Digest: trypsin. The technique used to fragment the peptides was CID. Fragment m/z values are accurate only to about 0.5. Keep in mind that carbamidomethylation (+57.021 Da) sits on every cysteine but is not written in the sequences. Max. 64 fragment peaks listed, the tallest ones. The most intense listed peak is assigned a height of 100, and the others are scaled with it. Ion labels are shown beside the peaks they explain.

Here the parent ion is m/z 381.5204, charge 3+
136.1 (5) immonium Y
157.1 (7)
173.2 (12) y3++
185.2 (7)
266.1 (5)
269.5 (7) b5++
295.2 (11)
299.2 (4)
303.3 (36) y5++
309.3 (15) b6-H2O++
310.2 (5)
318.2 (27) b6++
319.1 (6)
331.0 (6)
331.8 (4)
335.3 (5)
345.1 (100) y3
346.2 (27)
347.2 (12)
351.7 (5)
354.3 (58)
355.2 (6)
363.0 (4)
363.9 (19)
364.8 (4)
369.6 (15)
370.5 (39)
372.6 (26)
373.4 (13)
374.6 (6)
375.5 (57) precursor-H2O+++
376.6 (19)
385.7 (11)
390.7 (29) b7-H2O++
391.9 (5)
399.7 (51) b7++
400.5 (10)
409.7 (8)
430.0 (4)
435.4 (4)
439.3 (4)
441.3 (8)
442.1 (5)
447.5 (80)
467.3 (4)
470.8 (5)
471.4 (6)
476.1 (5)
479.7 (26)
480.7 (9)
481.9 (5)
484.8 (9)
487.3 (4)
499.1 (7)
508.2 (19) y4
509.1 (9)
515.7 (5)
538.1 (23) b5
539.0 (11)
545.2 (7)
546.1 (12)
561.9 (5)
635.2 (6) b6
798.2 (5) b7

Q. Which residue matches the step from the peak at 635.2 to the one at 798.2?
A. They sit 163.0 apart, and that matches tyrosine (Y) (residue mass 163.1).

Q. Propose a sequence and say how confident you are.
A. IHDDGPYPTK
Match confidence: fairly high, 95%

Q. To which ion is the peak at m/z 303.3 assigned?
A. That's y5++ at m/z 303.3, in other words the last 5 residues (PYPTK), charge 2+.

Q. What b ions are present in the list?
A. b5, b6 and b7.

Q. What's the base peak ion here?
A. Identity of m/z 345.1: y3 - the last 3 residues (PTK), charge 1+.